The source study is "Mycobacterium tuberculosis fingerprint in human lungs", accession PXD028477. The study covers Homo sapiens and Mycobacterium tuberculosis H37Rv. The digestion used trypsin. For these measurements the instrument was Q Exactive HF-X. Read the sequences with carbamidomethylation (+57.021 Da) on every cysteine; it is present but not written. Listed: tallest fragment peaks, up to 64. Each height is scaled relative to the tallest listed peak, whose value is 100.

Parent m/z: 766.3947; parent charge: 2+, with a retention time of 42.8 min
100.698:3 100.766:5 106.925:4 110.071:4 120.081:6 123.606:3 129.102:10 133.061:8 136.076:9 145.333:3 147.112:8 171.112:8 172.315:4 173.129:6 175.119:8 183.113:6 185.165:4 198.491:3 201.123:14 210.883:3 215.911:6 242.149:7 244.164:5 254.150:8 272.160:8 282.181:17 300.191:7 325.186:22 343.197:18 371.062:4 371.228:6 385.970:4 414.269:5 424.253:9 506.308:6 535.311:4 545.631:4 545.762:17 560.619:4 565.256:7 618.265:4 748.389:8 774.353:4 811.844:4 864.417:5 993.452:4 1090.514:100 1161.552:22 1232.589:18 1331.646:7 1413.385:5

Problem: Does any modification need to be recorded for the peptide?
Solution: No reportable modification.

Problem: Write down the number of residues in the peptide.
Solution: 14 amino acid residues.

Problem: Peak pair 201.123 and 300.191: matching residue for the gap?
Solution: Gap: 99.068 | Match: valine (V) | Residue mass: 99.068

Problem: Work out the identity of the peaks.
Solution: 175.119 is y1 | 506.308 is y4 | 864.417 is y7 | 1090.514 is y9 | 545.762 is y9^2+ | 1161.552 is y10 | 1232.589 is y11 | 1331.646 is y12 | 201.123 is b2 | 300.191 is b3 | 371.228 is b4 | 183.113 is b2-18 | 282.181 is b3-18 | 424.253 is b5-18 | 173.129 is a2 | 171.112 is int. VA | 242.149 is int. VAA | 254.150 is int. TVA-18 | 272.160 is int. TVA | 343.197 is int. TVAA | 120.081 is Imm-F

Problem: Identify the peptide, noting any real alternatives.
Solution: VTVAAPEENDAFLR
Confidence: near certain, 99%

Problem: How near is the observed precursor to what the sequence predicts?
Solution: The computed m/z is 766.3912; the error is therefore +4.6 ppm.

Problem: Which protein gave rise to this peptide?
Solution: Aromatic amino acid aminotransferase (pat, P9WML5, Mycobacterium tuberculosis), residues 331 to 344.

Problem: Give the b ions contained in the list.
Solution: b2, b3 and b4.